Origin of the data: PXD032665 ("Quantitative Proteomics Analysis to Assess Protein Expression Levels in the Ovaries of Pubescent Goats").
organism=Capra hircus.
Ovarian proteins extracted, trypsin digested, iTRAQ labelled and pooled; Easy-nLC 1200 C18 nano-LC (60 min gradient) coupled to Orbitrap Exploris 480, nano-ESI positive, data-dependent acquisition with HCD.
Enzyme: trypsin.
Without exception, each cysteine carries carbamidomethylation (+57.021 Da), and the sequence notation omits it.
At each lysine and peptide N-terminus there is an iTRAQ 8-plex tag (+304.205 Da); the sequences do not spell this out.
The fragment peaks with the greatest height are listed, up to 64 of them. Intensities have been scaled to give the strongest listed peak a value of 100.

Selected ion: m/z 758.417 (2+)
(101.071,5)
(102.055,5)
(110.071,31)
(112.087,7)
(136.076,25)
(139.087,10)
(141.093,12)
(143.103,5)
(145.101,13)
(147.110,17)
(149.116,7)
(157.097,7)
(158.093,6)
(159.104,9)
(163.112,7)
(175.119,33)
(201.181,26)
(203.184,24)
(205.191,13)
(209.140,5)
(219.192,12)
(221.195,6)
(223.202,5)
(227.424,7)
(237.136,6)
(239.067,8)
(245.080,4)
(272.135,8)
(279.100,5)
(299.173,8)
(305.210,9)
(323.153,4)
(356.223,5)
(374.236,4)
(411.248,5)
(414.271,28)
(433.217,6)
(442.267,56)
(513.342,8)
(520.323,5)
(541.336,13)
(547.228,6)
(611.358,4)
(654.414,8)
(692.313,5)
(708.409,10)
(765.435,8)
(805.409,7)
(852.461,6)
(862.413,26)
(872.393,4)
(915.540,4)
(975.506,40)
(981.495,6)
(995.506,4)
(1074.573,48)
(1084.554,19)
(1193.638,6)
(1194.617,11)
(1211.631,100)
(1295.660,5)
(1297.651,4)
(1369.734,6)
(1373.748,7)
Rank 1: HVIGLQMGSNR, 0.99
Mods: only the fixed ones
Elemental formula: C57[13C]7H110N21[15N]O18S
Matched intensity: 43%
Cleavages seen: 7 of 10
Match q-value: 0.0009
Neutral mass: 1514.819 Da
Stretches of unproven order: Q6-M7, G8-N10
Fragment assignments:
442.27	b1
1074.57	y10
975.51	y9
175.12	y1
110.07	Imm-H
414.27	a1
862.41	y8
541.34	b2
305.21	cleaved tag
272.14	y2-NH3
654.41	b3
299.17	internal-GLQ
513.34	a2
112.09	Imm-R-NH3
805.41	y7
547.23	y5-NH3
158.09	y1-NH3
433.22	y4
101.07	Imm-Q
692.31	y6